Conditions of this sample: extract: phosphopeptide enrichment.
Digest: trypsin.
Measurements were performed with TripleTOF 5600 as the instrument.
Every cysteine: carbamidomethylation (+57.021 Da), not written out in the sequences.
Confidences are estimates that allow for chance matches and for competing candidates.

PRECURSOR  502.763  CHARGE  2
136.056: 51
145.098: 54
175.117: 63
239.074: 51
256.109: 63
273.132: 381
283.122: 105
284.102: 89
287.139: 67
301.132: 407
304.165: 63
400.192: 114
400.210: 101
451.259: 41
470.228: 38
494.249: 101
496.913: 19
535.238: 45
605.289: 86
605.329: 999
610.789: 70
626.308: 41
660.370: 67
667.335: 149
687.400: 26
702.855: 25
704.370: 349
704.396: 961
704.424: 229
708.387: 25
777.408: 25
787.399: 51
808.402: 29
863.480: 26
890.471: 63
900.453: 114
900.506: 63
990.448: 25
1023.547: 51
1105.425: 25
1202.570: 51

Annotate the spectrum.
175.117 y1 | 273.132 a2 | 283.122 b2-H2O | 284.102 b2-NH3 | 287.139 y2-NH3 | 301.132 b2 | 304.165 y2 | 400.192 b3 | 494.249 parent-NH3^2 | 605.329 y5 | 704.396 y6 | 890.471 y7

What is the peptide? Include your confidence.
* NWVTTVER, firm, 99%

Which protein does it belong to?
Probable L,D-transpeptidase ErfK/SrfK (erfK, P39176), residues 134 to 141.

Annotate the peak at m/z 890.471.
The annotation at m/z 890.471 is y7, which stands for the last 7 residues (WVTTVER), charge 1+.

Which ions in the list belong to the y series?
y1, y2, y5, y6 and y7.

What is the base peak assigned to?
The signal at m/z 605.329 corresponds to y5, namely the last 5 residues (TTVER), charge 1+.